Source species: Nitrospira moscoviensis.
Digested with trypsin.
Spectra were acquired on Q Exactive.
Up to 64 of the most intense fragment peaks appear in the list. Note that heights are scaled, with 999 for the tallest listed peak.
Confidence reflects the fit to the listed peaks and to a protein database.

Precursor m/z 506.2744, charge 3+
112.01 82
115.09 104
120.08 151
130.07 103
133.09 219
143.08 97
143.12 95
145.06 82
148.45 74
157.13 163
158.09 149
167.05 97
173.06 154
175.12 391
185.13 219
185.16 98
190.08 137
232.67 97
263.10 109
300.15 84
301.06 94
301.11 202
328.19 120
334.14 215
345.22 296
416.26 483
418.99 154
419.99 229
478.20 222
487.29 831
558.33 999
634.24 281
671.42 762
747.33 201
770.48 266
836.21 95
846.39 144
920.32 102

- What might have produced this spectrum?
  DGQFDAIVLAAAGLR
Reliability: very strong

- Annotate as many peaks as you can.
  558.33  y6
487.29  y5
671.42  y7
416.26  y4
175.12  y1
345.22  y3
634.24  b6
770.48  y8
185.13  int(AI)
334.14  int(FDA)
301.11  b3
747.33  b7
157.13  int(AI-CO)
173.06  b2
120.08  Imm-F
158.09  y1-NH3
846.39  b8
328.19  y3-NH3
263.10  int(FD)
115.09  int(AA-CO)
143.08  int(AA)
300.15  int(DAI)
145.06  a2

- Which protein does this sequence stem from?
  Porphobilinogen deaminase (hemC, A0A0K2GB73), residues 166 to 180.

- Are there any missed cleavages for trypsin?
  The peptide contains none.

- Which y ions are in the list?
  y1, y3, y4, y5, y6, y7 and y8.

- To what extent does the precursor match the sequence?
  Error in ppm: -2.1 (calculated m/z 506.2755).